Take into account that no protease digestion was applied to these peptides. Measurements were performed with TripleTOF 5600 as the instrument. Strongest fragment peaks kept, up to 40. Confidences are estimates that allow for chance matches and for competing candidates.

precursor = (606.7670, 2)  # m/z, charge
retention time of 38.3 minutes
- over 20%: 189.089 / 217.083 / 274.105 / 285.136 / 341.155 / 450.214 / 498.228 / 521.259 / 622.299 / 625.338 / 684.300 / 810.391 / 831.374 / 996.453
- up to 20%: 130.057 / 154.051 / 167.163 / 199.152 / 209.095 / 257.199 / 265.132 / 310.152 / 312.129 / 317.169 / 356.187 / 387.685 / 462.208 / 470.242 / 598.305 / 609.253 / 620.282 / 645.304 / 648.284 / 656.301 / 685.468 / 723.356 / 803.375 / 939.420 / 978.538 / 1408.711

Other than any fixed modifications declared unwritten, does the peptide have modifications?
Nope.

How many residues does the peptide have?
It has 11 residues.

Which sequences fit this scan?
SEGESTTAHFF [very high]

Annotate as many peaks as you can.
996.453: y9+; 189.089: a2+; 217.083: b2+; 810.391: y7+; 450.214: y3+; 622.299: y5+; 285.136: HF internal; 274.105: b3+; 521.259: y4+; 723.356: y6+; 939.420: y8+; 310.152: TAH internal

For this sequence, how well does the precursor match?
The theoretical m/z is 606.7620, which gives an error of +8.2 ppm.

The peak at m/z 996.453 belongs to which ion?
m/z 996.453 corresponds to y9+, i.e. the last 9 residues (GESTTAHFF), charge 1+.

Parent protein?
Inositol hexakisphosphate and diphosphoinositol-pentakisphosphate kinase 1 (PPIP5K1, Q6PFW1), residues 7 to 17.

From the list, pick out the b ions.
b2 and b3.